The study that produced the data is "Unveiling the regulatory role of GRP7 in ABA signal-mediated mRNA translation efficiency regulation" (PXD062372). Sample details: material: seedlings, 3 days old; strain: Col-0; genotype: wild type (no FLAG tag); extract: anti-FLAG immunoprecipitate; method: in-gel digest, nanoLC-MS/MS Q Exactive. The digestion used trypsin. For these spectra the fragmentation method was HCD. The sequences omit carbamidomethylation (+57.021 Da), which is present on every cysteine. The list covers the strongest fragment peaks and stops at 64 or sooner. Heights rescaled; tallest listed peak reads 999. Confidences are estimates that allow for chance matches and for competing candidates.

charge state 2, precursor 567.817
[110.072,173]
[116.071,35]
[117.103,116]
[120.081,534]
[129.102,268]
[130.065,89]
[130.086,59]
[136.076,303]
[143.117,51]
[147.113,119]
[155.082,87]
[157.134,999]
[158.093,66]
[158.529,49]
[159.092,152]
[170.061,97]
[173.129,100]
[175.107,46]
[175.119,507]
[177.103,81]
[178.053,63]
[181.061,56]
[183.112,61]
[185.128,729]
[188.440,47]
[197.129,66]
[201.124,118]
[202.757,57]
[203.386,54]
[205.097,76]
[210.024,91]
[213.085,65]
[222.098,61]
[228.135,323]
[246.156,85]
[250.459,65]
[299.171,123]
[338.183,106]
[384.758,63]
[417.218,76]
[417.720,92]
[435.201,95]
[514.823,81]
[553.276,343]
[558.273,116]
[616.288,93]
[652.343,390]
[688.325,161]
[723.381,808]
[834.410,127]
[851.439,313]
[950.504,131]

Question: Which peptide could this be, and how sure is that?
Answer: {"AIVQAVTNYR": "confident"}

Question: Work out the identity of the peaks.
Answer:
136.076 → immonium Y
157.134 → a2
158.093 → y1-17
173.129 → internal VT-28
175.119 → y1
183.112 → internal VT-18
185.128 → b2
201.124 → internal VT
228.135 → internal VQ
299.171 → internal VQA
338.183 → y2
417.218 → y7-18^2
435.201 → y3-17
553.276 → y4
652.343 → y5
723.381 → y6
834.410 → y7-17
851.439 → y7
950.504 → y8

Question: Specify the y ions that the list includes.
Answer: y1, y2, y4, y5, y6, y7 and y8.

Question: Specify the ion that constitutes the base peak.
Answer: Ion a2 is the peak at m/z 157.134: the first 2 residues (AI), charge 1+, minus CO.

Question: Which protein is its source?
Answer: Pyridoxal 5'-phosphate synthase subunit PDX1.1 (PDX11, O80448), residues 267 to 276; it is shared, with other genes numbering 1.